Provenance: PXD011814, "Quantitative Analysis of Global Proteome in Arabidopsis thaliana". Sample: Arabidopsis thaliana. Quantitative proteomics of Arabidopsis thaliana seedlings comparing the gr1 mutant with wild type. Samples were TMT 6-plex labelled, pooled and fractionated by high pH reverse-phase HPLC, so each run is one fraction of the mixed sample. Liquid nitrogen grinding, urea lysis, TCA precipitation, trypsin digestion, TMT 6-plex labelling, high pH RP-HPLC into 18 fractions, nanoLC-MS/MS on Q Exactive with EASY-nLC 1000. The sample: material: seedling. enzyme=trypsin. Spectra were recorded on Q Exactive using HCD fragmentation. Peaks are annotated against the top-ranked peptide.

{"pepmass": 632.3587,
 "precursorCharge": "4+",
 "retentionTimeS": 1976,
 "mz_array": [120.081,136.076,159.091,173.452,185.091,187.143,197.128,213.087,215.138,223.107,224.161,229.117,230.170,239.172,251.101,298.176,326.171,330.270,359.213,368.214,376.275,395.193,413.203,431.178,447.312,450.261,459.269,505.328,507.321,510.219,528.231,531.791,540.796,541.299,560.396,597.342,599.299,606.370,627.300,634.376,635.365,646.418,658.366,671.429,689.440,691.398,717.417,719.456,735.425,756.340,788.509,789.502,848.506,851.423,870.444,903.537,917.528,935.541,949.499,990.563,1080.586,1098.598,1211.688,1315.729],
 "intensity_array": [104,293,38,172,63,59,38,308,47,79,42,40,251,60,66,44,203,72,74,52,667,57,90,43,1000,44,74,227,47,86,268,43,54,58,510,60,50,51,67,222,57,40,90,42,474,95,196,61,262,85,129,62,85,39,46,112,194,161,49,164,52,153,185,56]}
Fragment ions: 447.312 y2; 376.275 y1; 560.396 y3; 689.440 y4; 213.087 int(PD); 136.076 immonium Y; 528.231 int(PDLSD); 735.425 b4; 230.170 cleaved tag; 505.328 b2; 634.376 b3; 326.171 int(LPD); 717.417 b4-H2O; 917.528 b6-H2O; 1211.688 b8; 990.563 y7; 935.541 b6; 1098.598 b7; 788.509 y5; 903.537 y6; 120.081 immonium F; 658.366 y10 2+; 413.203 int(PDLS); 848.506 b5; 223.107 int(SY-CO); 459.269 b6-H2O 2+; 359.213 b4-H2O 2+; 330.270 a1; 627.300 int(PDLSDV); 251.101 int(SY); 185.091 int(PD-CO); 597.342 b8-H2O 2+; 187.143 int(TL-CO); 541.299 b7-NH3 2+; 1315.729 y10; 540.796 b7-H2O 2+; 368.214 b4 2+; 1080.586 b7-H2O; 606.370 a3; 215.138 int(TL); 431.178 int(DLSD); 671.429 y4-H2O; 224.161 y2 2+; 229.117 int(DL); 197.128 int(TL-H2O)
Top candidate: K(+229.16)FETLSYLPDLSDVELAK(+229.16) 0.98
PTMs: a TMT 6/10/11-plex tag on K1 and a TMT 6/10/11-plex tag on K18
Calculated mass: 2525.4035 Da
Error: +0.9 ppm
Residues the ladder does not order: K1-F2, P9-L11